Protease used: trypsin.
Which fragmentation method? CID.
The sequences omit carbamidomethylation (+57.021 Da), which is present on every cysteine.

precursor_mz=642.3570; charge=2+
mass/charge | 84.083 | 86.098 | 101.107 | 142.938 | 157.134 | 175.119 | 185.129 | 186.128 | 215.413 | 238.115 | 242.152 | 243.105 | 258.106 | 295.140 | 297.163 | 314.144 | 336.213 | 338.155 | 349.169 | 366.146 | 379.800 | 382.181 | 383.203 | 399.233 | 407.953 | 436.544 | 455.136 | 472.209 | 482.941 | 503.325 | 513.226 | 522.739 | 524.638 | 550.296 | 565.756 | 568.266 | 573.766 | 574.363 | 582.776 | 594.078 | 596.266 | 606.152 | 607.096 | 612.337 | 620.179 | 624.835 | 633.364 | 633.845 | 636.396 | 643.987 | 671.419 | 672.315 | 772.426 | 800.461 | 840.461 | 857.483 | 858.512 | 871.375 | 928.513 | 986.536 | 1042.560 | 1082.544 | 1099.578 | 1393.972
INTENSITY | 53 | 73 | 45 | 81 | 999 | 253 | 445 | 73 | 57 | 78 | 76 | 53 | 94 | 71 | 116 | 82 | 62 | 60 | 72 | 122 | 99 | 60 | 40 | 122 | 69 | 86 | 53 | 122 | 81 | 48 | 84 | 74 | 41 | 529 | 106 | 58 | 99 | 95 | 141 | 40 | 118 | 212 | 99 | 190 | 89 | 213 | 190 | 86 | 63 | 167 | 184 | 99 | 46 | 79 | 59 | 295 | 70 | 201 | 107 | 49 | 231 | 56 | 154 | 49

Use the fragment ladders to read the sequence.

Precursor (2+) at m/z 642.3570: neutral mass 1282.699 Da.

With water plus a proton (19.018) as the starting point, the y ladder from the C-terminus reads:
y1 175.119: +156.101 = R
y(n) 503.325: +328.206 = an unassigned stretch
y(n) 574.363: +71.038 = A
y(n) 671.419: +97.056 = P
y(n) 800.461: +129.042 = E
y(n) 857.483: +57.022 = G
y(n) 928.513: +71.030 = A
y(n) 1042.560: +114.047 = N
y(n) 1099.578: +57.018 = G
Interval from the last y ion to the full peptide (MH+): 184.13 = a gap that fits A + L/I (order open)

b ions read from the N-terminal end; the starting point is a proton (1.007):
b2 185.129: +184.122 = a gap that fits A + L/I (order open)
b3 242.152: +57.023 = G

Sequence with mass gaps: [184.122]GNAGEPA[328.206]R.

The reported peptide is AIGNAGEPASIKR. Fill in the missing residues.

Gap 184.122 -> AI (184.121)
Gap 328.206 -> SIK (328.211)
The whole peptide comes to 1282.699 Da, against 1282.699 measured.

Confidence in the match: 99%
Annotated peaks:
86.098,immonium L/I
101.107,immonium K
157.134,a2
175.119,y1
185.129,b2
242.152,b3
258.106,internal-AGE
336.213,y6^2
503.325,y4
550.296,y11^2
574.363,y5
596.266,b7-NH3
633.845,precursor-NH3^2
671.419,y6
800.461,y7
840.461,y8-NH3
857.483,y8
928.513,y9
1042.560,y10
1082.544,y11-NH3
1099.578,y11